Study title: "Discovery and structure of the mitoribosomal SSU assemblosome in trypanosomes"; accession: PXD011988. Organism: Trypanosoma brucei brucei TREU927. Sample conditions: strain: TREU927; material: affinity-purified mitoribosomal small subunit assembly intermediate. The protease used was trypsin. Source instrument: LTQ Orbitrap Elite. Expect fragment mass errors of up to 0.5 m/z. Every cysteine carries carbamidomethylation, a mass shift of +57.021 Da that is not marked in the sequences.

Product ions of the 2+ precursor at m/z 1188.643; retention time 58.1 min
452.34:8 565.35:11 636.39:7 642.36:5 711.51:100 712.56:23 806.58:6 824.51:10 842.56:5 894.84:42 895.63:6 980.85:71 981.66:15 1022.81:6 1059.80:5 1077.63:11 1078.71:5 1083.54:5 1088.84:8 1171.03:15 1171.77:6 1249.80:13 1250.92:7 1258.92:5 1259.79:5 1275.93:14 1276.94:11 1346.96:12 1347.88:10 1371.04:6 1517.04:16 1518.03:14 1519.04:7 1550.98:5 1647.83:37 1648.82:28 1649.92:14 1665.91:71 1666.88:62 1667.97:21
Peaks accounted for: 711.51: y6, 1022.81: y9 +PVD, 1275.93: y11 +PR, 1346.96: y12 +A, 1517.04: y14 +GI, 894.84: y17 2+ +ATV, 980.85: y19 2+ +GD, 1088.84: y21 2+ +TD, 1550.98: b16, 1665.91: b17 +D, 1258.92: y11-NH3, 642.36: b7-H2O, 842.56: b9-H2O, 1083.54: b12-H2O, 1647.83: b17-H2O, 824.51: b17-H2O 2+, 712.56: y6 M+1, 1259.79: y11-NH3 M+1, 1276.94: y11 M+1, 1347.88: y12 M+1, 1518.03: y14 M+1, 1648.82: b17-H2O M+1, 1666.88: b17 M+1
Best match: EATDGDATVGIAPRPVDPLQLLK
Confidence: 90%
Calculated mass: 2375.2696 Da
Cleavages seen: 9 of 22
Protein: Uncharacterized protein (Tb08.28A12.190, Q57WL3)
Species: Trypanosoma brucei
Residues whose order the peaks leave open: E1-A2, T3-D4, G5-D6, A7-V9, G10-I11, P13-R14, P15-V16, P18-K23